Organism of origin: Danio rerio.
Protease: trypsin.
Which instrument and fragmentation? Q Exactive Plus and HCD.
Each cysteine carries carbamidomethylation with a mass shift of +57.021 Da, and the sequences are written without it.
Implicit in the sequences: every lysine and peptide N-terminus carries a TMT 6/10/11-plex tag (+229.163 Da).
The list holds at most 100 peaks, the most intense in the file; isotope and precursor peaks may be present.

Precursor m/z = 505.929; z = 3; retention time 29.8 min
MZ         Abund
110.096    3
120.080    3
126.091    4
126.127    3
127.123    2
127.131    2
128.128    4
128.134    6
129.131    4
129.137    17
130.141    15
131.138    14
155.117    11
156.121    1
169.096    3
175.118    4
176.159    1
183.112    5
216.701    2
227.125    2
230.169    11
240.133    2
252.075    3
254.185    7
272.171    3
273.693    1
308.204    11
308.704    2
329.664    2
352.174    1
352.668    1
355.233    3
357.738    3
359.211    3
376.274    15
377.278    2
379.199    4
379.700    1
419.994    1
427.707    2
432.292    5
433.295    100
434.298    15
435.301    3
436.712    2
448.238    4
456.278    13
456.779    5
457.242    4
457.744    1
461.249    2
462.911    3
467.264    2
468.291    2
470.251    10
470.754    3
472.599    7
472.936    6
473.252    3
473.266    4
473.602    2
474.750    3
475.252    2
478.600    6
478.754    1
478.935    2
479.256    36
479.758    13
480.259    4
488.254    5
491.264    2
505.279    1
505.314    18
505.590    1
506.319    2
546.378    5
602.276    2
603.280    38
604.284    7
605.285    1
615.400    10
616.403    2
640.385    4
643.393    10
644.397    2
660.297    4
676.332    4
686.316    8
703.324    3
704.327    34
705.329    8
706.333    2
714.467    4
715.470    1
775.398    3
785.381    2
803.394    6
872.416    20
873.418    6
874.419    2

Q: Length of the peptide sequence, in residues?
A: A total of 9 residues.

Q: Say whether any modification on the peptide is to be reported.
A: Yes, as follows: phosphorylation on S6.

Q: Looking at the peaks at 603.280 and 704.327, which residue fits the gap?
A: With a residue mass of 101.048, threonine (T) matches the gap of 101.047.

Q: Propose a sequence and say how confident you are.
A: EEDTVS[+79.9663]LGK
Reliability: 0.99

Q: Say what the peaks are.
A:
433.295	y2
603.280	b3
704.327	b4
872.416	b6-H3PO4
129.137	reporter
376.274	y1
130.141	reporter
434.298	y2 isotope
131.138	reporter
308.204	y4-H3PO4++
230.169	tag ion
615.400	y4-H3PO4
705.329	b4 isotope
686.316	b4-H2O
604.284	b3 isotope
803.394	b5
873.418	b6-H3PO4 isotope
128.134	reporter
546.378	y3
488.254	b2
676.332	a4
128.128	reporter
714.467	y5-H3PO4
129.131	reporter
359.211	b1
435.301	y2 2nd isotope
775.398	a5
126.127	reporter
357.738	y5-H3PO4++
127.123	reporter
127.131	reporter
377.278	y1 isotope
616.403	y4-H3PO4 isotope
874.419	b6-H3PO4 2nd isotope
308.704	y4-H3PO4++ isotope
785.381	b5-H2O
706.333	b4 2nd isotope
715.470	y5-H3PO4 isotope
605.285	b3 2nd isotope
273.693	y3++

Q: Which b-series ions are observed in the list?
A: b1, b2, b3, b4 and b5.

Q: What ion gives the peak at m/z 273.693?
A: mz=273.693; ion=y3++; description=the last 3 residues (LGK), charge 2+

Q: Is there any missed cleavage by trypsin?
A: None were missed.